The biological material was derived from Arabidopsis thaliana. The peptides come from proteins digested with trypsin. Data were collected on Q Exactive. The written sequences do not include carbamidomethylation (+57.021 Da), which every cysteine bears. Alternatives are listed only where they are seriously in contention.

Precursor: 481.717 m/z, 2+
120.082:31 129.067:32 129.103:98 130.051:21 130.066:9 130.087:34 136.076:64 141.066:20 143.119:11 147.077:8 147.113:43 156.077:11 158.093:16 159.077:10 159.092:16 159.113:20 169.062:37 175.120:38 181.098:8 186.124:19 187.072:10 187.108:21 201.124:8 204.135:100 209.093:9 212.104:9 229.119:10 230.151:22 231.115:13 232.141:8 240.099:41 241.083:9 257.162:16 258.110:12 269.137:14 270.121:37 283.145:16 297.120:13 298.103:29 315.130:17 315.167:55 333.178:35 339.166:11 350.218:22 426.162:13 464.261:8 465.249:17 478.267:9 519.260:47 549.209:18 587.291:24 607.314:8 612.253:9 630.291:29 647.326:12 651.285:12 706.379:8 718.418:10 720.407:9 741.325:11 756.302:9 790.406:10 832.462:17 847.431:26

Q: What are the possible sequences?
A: EGEQWEGK
Conf.: 99%

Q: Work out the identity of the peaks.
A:
* 129.10 = y(1)-H2O
* 130.09 = y(1)-NH3
* 147.11 = y(1)
* 159.08 = a(2)
* 159.09 = imm. W
* 169.06 = b(2)-H2O
* 186.12 = y(2)-H2O
* 187.07 = b(2)
* 187.11 = y(2)-NH3
* 204.14 = y(2)
* 297.12 = int(GEQ-H2O)
* 298.10 = b(3)-H2O
* 315.13 = int(GEQ)
* 315.17 = y(3)-H2O
* 333.18 = y(3)
* 426.16 = b(4)-H2O
* 519.26 = y(4)
* 630.29 = y(5)-NH3

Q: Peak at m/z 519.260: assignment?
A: The ion y(4) gives the peak at m/z 519.260; it corresponds to the last 4 residues (WEGK), charge 1+.